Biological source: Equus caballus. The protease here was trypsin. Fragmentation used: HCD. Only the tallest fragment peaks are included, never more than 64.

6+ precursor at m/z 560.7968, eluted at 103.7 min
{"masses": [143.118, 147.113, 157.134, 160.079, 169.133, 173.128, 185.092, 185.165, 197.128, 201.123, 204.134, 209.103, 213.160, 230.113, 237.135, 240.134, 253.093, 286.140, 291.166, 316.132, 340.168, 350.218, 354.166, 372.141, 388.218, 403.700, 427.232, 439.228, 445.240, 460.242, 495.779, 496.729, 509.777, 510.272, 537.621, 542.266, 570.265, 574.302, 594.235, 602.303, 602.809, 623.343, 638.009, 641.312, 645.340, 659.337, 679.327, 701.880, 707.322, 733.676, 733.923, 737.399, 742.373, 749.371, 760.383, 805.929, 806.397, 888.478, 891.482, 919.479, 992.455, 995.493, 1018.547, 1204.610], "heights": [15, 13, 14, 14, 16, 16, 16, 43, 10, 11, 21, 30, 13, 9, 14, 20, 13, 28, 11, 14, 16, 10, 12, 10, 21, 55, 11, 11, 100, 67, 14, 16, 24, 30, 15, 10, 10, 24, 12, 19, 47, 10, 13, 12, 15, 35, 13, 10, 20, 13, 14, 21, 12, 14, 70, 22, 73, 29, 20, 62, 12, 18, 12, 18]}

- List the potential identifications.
  VIHDHFGIVEGLMTTVHAITATQKTVDGPSGK
How sure: 0.99

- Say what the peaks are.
  y1 147.11 | int. TV-CO 173.13 | int. PS 185.09 | a2 185.17 | int. TV 201.12 | y2 204.13 | int. HA 209.10 | b2 213.16 | int. TQ 230.11 | int. VH 237.14 | int. HD 253.09 | int. VEG 286.14 | y3 291.17 | b3 350.22 | y4 388.22 | b7²⁺ 403.70 | y5-H2O 427.23 | int. TTVH 439.23 | y5 445.24 | b8²⁺ 460.24 | b9²⁺ 509.78 | y16³⁺ 537.62 | b10²⁺ 574.30 | b5 602.30 | b11²⁺ 602.81 | y19³⁺ 638.01 | y13²⁺ 645.34 | y7 659.34 | y14²⁺ 701.88 | y15²⁺ 737.40 | y8-H2O 742.37 | b6 749.37 | y8 760.38 | y16²⁺ 805.93 | b7 806.40 | y9 888.48 | a8 891.48 | b8 919.48 | b9 1018.55 | b11 1204.61

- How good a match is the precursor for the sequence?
  Since the calculated m/z is 560.7963, the error works out to +0.8 ppm.

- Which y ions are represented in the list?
  y1, y2, y3, y4, y5, y7, y8, y9, y13, y14, y15, y16 and y19.